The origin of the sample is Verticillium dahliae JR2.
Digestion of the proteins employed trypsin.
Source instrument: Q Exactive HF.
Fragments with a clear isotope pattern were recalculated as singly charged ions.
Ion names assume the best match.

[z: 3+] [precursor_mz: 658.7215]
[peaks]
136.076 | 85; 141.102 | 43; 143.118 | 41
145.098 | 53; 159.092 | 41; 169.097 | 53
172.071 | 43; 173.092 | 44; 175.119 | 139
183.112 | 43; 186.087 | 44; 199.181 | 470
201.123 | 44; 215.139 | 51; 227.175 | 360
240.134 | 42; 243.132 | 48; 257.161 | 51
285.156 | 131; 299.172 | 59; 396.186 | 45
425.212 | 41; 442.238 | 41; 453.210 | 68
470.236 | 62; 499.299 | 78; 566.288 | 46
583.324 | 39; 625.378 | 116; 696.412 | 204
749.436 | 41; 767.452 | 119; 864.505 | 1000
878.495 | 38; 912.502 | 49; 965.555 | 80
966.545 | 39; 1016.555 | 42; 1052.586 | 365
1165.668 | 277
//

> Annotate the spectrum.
{"141.102": "int PA-CO", "169.097": "int PA", "172.071": "int NG", "175.119": "y1", "183.112": "int LS-H2O", "186.087": "int GQ", "199.181": "a2", "201.123": "int LS", "227.175": "b2", "240.134": "int PAA", "285.156": "int NGI", "299.172": "int IGQ", "625.378": "y5", "749.436": "y7-H2O", "767.452": "y7", "864.505": "y8", "965.555": "y9", "1052.586": "y10", "1165.668": "y11"}

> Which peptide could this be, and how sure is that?
LLIGQNGILSTPAASHIIR, probability 0.99

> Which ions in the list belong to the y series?
y1, y5, y7, y8, y9, y10 and y11.

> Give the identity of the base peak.
m/z 864.505 corresponds to y8, i.e. the last 8 residues (PAASHIIR), charge 1+.

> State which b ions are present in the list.
b2.